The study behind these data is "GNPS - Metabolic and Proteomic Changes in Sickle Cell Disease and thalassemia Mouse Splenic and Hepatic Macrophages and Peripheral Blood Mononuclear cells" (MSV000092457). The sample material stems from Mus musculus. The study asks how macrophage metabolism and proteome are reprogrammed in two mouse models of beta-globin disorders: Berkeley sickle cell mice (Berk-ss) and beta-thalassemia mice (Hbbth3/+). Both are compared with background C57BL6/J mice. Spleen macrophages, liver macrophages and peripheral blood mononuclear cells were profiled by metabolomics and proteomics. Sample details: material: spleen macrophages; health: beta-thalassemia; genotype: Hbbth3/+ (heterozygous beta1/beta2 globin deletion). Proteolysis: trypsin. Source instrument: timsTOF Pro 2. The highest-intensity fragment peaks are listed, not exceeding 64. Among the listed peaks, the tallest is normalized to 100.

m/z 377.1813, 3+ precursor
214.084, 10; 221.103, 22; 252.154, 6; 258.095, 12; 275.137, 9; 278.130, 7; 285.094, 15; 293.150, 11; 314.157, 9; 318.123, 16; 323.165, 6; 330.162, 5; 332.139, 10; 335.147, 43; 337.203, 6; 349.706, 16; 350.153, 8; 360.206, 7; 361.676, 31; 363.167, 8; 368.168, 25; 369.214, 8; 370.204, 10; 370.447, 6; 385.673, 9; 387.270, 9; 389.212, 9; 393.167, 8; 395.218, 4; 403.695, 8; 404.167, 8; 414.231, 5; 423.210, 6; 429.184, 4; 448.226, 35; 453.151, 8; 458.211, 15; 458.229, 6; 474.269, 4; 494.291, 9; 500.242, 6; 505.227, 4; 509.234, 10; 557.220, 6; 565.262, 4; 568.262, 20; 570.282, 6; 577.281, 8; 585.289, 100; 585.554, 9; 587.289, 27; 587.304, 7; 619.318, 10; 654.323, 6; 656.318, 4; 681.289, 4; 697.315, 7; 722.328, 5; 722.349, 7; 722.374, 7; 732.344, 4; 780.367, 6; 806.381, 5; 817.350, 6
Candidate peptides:
* IFM[+15.9949]HHLC[+57.0215]R (98%)
Chemical formula: C49H76N16O11S2 | Calculated monoisotopic mass: 1128.5321 Da | Precursor mass error: -8.9 ppm | Bonds covered: 4 of 7 | Precursor neutral mass: 1128.522 Da | Order taken from the database: I1-M3, C7-R8
Peak identities: 335.147 y2, 448.226 y3, 585.289 y4, 293.150 y4++, 722.349 y5, 361.676 y5++, 318.123 y2-NH3, 568.262 y4-NH3